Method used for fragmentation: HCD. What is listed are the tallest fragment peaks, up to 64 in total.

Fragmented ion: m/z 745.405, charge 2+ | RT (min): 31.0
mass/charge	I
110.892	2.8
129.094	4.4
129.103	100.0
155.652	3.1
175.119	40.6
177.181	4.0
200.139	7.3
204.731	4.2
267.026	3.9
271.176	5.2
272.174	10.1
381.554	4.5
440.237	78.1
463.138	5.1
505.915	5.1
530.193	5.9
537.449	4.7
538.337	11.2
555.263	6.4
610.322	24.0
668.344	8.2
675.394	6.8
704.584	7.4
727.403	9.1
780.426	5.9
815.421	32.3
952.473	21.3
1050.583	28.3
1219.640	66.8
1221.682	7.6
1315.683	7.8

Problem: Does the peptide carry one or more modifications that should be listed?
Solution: No, there is none to report.

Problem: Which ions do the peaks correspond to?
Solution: y1 175.12; internal AK 200.14; b3 271.18; y3 440.24; b6 538.34; y4 555.26; y10++ 610.32; y5 668.34; b7 675.39; y6 815.42; y7 952.47; b10 1050.58; y10 1219.64; b12 1315.68

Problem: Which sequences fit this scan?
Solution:
* AAKPGLHFIDQHR - 0.99

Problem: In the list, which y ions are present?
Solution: y1, y3, y4, y5, y6, y7 and y10.

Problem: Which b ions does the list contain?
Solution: b3, b6, b7, b10 and b12.

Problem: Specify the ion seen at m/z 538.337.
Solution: The peak at m/z 538.337 is the ion b6, which here means the first 6 residues (AAKPGL), charge 1+.